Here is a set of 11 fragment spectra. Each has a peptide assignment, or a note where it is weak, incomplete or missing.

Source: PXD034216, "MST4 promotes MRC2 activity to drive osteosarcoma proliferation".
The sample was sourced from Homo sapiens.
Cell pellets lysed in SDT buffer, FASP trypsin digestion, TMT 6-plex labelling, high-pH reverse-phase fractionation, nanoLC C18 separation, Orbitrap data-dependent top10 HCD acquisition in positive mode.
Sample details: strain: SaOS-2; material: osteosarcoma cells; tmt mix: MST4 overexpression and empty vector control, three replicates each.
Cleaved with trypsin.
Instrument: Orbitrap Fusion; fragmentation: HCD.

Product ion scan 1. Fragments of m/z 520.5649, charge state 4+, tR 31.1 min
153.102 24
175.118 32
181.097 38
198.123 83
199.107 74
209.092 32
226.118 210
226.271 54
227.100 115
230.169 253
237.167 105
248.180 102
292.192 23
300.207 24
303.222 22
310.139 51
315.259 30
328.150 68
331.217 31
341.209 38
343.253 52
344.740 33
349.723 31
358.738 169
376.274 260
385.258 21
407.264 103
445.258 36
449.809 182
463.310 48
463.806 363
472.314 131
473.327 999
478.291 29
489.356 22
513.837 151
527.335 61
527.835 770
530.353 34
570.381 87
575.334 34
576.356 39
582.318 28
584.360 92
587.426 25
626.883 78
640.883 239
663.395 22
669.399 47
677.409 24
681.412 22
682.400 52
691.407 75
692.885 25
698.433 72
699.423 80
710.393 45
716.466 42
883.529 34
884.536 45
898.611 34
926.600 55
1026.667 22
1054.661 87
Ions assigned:
376.274	y1
473.327	y2
237.167	y2(2+)
698.433	y4
349.723	y4(2+)
587.426	b1
716.466	b2
358.738	b2(2+)
407.264	b3(2+)
926.600	b4
463.806	b4(2+)
1054.661	b5
527.835	b5(2+)
576.356	b6(2+)
640.883	b7(2+)
691.407	b8(2+)
584.360	y3-NH3
681.412	y4-NH3
341.209	y4-NH3(2+)
898.611	a4
1026.667	a5
181.097	int. TP-H2O
198.123	int. QP-CO
199.107	int. TP
209.092	int. EP-H2O
226.118	int. QP
227.100	int. EP
310.139	int. PET-H2O
328.150	int. PET
230.169	whole tag
Top hit: [TMT6plex]-K[TMT6plex]EPIQPETPQPK[TMT6plex], 0.99
Precursor error: -1.9 ppm
Bond coverage: 10 of 11
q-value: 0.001
Source protein: DNA primase large subunit (PRIM2, P49643)
Protein's organism: Homo sapiens
Order taken from the database: P9-Q10

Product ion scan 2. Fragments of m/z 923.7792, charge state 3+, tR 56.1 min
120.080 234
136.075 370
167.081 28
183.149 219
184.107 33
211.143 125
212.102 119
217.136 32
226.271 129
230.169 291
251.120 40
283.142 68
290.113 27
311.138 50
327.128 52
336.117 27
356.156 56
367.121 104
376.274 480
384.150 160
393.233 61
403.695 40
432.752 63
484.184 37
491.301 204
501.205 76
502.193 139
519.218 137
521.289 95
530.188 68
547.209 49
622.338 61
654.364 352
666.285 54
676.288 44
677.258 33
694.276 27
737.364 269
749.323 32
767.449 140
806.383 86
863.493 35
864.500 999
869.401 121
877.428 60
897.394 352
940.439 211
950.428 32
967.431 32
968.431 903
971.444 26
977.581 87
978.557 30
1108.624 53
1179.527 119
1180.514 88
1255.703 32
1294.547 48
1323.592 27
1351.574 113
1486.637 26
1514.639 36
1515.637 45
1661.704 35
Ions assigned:
376.274	y1
491.301	y2
654.364	y3
767.449	y4
864.500	y5
432.752	y5(2+)
977.581	y6
1108.624	y7
1255.703	y8
393.233	b1
521.289	b2
622.338	b3
737.364	b4
897.394	b5
968.431	b6
1179.527	b8
1294.547	b9
1351.574	b10
1514.639	b11
1661.704	b12
950.428	b6-H2O
869.401	a5
940.439	a6
1486.637	a11
183.149	int. IP-CO
184.107	int. PN-CO
211.143	int. IP
212.102	int. PN
283.142	int. YF-CO
311.138	int. YF
327.128	int. PNN[Deamidated]
336.117	int. N[Deamidated]GY
384.150	int. PNN[Deamidated]G
547.209	int. PNN[Deamidated]GY
694.276	int. PNN[Deamidated]GYF
120.080	F immonium
136.075	Y immonium
230.169	whole tag
1515.637	b11 iso1
Top hit: [TMT6plex]-YQTDC[Carbamidomethyl]APNN[Deamidated]GYFMIPLYDK[TMT6plex], 0.80; alternatively [TMT6plex]-YQTDC[Carbamidomethyl]APN[Deamidated]NGYFMIPLYDK[TMT6plex], 0.15
The peaks do not settle the modification site.

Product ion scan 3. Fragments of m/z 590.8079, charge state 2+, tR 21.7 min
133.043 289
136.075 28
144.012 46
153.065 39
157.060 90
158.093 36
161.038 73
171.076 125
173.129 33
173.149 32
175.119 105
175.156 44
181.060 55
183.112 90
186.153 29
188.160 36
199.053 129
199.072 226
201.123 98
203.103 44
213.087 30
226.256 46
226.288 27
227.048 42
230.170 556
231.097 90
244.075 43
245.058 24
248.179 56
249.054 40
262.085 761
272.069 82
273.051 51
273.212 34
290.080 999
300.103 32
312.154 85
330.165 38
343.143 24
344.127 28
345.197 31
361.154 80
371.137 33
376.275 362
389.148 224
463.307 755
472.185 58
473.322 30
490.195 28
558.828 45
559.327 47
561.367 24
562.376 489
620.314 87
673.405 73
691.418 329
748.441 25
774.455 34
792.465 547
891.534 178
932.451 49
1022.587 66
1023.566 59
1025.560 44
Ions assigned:
376.275	y1
463.307	y2
562.376	y3
691.418	y4
792.465	y5
891.534	y6
290.080	b2
389.148	b3
490.195	b4
673.405	y4-H2O
774.455	y5-H2O
272.069	b2-H2O
371.137	b3-H2O
472.185	b4-H2O
133.043	a1
262.085	a2
361.154	a3
173.129	int. VT-CO
183.112	int. VT-H2O
201.123	int. VT
203.103	int. TE-CO
213.087	int. TE-H2O
231.097	int. TE
312.154	int. EVT-H2O
330.165	int. EVT
230.170	whole tag
Top hit: C[Carbamidomethyl]EVTEVSK[TMT6plex], 0.99
Precursor error: +0.4 ppm
Bond coverage: 6 of 7
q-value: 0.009
Source protein: Activator of 90 kDa heat shock protein ATPase homolog 1 (AHSA1, O95433)
Protein's organism: Homo sapiens
Order taken from the database: C1-E2

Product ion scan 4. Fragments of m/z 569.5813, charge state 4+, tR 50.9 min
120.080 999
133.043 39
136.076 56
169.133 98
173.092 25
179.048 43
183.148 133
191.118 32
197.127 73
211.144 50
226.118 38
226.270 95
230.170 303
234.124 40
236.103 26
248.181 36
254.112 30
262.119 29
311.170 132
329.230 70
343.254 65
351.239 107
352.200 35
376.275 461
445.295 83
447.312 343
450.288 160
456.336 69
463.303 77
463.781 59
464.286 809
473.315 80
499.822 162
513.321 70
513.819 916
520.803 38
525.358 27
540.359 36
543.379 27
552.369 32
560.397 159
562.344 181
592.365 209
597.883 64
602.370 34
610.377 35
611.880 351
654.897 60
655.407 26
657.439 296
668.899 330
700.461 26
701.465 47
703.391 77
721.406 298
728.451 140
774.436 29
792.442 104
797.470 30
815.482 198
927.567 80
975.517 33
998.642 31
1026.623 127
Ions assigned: no assignments
Top hit: not identified

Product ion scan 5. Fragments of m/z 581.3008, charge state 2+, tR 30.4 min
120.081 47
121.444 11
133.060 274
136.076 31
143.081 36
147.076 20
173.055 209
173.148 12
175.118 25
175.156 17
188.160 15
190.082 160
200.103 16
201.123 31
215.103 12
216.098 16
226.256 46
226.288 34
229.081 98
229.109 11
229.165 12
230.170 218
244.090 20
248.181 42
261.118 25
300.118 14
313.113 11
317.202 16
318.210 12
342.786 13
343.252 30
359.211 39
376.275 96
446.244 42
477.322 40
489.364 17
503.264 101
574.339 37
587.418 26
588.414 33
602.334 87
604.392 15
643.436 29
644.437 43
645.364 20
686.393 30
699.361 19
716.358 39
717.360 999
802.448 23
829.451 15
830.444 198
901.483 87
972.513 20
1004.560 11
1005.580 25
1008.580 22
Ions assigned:
133.060	y1
190.082	y2
261.118	y3
716.358	y8
359.211	b1
446.244	b2
503.264	b3
602.334	b4
717.360	b5
830.444	b6
901.483	b7
972.513	b8
173.055	y2-NH3
244.090	y3-NH3
574.339	a4
802.448	a6
143.081	int. AA
200.103	int. AAG
215.103	int. VD
230.170	whole tag
Top hit: [TMT6plex]-ESGVDIAAGN, 0.99
Precursor error: -0.5 ppm
Bond coverage: 9 of 9
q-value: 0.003
Source protein: Trifunctional purine biosynthetic protein adenosine-3 (GART, P22102)
Protein's organism: Homo sapiens
Order taken from the database: none

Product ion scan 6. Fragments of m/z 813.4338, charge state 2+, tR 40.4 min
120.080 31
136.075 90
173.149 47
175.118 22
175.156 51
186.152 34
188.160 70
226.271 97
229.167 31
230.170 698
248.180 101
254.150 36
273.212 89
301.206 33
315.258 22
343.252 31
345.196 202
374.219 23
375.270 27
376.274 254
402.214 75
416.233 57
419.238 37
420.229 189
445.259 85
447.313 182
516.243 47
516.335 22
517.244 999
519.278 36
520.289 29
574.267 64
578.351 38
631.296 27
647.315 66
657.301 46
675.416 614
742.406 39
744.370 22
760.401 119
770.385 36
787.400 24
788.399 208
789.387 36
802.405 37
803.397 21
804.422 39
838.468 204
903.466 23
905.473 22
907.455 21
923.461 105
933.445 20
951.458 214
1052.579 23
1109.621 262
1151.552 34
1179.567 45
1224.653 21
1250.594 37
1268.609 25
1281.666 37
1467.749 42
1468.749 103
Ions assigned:
376.274	y1
447.313	y2
578.351	y3
838.468	y5
1109.621	y8
1224.653	y9
1281.666	y10
345.196	b1
402.214	b2
517.244	b3
574.267	b4
788.399	b6
951.458	b7
1179.567	b9
1250.594	b10
657.301	b5-H2O
770.385	b6-H2O
933.445	b7-H2O
374.219	a2
760.401	a6
923.461	a7
1151.552	a9
804.422	precursor-H2O(2+)
136.075	Y immonium
230.170	whole tag
Top hit: [TMT6plex]-DGN[Deamidated]GTIYPMAK[TMT6plex], 0.99
Precursor error: -0.4 ppm
Bond coverage: 9 of 10
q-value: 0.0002
Source protein: E3 ubiquitin-protein ligase UBR5 (UBR5, O95071)
Protein's organism: Homo sapiens
Order taken from the database: T5-I6

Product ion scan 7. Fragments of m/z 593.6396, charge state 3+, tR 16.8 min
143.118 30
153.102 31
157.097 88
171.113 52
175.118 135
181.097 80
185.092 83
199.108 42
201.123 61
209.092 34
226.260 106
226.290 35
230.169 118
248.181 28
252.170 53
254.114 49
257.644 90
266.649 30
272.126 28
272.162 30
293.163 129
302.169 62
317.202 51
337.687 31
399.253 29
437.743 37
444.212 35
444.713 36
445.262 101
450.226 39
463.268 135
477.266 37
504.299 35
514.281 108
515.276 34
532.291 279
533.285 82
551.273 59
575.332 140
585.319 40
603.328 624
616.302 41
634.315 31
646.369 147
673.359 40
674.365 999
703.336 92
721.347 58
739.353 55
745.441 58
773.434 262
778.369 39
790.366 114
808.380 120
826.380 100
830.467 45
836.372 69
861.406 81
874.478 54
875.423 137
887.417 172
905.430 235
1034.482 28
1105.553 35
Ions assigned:
175.118	y1
450.226	y4
551.273	y5
634.315	y6
721.347	y7
808.380	y8
905.430	y9
1105.553	y11
317.202	b1
445.262	b2
532.291	b3
603.328	b4
674.365	b5
773.434	b6
874.478	b7
616.302	y6-H2O
703.336	y7-H2O
790.366	y8-H2O
887.417	y9-H2O
444.212	y9-H2O(2+)
514.281	b3-H2O
585.319	b4-H2O
504.299	a3
575.332	a4
646.369	a5
745.441	a6
143.118	int. AV-CO
157.097	int. PS-CO
171.113	int. AV
181.097	int. TP-H2O
185.092	int. PS
199.108	int. TP
201.123	int. VT
272.162	int. AVT
230.169	whole tag
444.713	y9-H2O(2+) iso1
Top hit: [TMT6plex]-SQSAAVTPSST[Dehydrated]TSSTR, 0.75; alternatively [TMT6plex]-SQSAAVTPSSTT[Dehydrated]SSTR, 0.05; alternatively [TMT6plex]-SQSAAVTPSS[Dehydrated]TTSSTR, 0.05; alternatively anything else, 0.15
The peaks do not settle the modification site.
Source protein: Proteasomal ubiquitin receptor ADRM1 (ADRM1, Q16186)
Protein's organism: Homo sapiens

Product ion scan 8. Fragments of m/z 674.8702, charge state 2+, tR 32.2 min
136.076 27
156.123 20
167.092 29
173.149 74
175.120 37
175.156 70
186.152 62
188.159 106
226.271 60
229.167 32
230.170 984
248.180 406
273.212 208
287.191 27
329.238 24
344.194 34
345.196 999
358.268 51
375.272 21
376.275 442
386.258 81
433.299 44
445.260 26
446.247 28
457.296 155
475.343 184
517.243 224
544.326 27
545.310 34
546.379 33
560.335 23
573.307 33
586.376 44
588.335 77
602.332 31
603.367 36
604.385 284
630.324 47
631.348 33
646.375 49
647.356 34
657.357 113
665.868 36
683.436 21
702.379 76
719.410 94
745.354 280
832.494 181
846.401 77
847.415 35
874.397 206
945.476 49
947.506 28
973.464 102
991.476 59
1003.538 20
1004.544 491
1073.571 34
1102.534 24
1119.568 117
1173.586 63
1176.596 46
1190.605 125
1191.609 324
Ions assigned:
376.275	y1
475.343	y2
604.385	y3
719.410	y4
832.494	y5
1004.544	y7
345.196	b1
517.243	b3
630.324	b4
745.354	b5
874.397	b6
973.464	b7
586.376	y3-H2O
702.379	y4-NH3
602.332	a4
846.401	a6
665.868	precursor-H2O(2+)
230.170	whole tag
Top hit: [TMT6plex]-N[Deamidated]GDLDEVK[TMT6plex], 0.99
Precursor error: -2.2 ppm
Bond coverage: 6 of 7
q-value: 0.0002
Source protein: Myotrophin (MTPN, P58546)
Protein's organism: Homo sapiens
Order taken from the database: G2-D3

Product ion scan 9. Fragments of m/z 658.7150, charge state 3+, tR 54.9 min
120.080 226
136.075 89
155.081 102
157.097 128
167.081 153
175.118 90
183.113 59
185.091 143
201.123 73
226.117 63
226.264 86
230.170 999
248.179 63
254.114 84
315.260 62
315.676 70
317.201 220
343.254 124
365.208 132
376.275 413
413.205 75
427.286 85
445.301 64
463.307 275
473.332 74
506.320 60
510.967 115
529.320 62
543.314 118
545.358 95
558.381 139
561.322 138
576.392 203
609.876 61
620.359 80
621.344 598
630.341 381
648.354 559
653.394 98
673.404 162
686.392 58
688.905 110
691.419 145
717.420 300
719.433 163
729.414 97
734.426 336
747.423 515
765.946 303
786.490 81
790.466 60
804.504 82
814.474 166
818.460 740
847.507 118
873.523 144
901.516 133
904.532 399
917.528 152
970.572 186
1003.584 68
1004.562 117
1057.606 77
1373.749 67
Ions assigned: no assignments
Top hit: no reliable match

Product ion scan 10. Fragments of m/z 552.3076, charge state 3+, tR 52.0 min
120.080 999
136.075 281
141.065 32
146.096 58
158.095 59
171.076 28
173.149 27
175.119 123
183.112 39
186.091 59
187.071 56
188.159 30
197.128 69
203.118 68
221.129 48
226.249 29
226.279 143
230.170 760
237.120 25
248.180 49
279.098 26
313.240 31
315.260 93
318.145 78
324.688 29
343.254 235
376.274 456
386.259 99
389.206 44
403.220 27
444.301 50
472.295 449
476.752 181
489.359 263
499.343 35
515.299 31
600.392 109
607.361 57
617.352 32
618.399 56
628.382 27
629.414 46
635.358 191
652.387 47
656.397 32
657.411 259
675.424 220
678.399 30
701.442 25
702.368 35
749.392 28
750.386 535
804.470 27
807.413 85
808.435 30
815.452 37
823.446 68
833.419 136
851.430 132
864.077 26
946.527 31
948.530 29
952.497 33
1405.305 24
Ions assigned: no assignments
Top hit: unassigned

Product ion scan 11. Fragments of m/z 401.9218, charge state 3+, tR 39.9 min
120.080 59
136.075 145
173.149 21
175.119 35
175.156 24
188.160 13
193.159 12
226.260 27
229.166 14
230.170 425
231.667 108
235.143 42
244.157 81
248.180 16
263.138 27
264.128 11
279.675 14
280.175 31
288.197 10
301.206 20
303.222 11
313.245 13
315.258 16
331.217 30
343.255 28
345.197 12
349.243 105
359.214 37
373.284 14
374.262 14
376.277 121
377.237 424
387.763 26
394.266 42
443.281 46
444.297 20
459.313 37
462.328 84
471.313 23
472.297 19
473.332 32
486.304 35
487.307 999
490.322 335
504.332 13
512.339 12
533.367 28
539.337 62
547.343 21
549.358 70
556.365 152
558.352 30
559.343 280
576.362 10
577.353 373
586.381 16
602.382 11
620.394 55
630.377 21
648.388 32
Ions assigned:
376.277	y1
459.313	y2
556.365	y3
377.237	b1
490.322	b2
577.353	b3
648.388	b4
539.337	y3-NH3
559.343	b3-H2O
630.377	b4-H2O
349.243	a1
462.328	a2
549.358	a3
620.394	a4
120.080	F immonium
230.170	whole tag
Top hit: [TMT6plex]-FISAPT[Dehydrated]K[TMT6plex], 0.90
Precursor error: +0.6 ppm
Bond coverage: 6 of 6
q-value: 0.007
Source protein: Procollagen galactosyltransferase 1 (COLGALT1, Q8NBJ5)
Protein's organism: Homo sapiens
Order taken from the database: none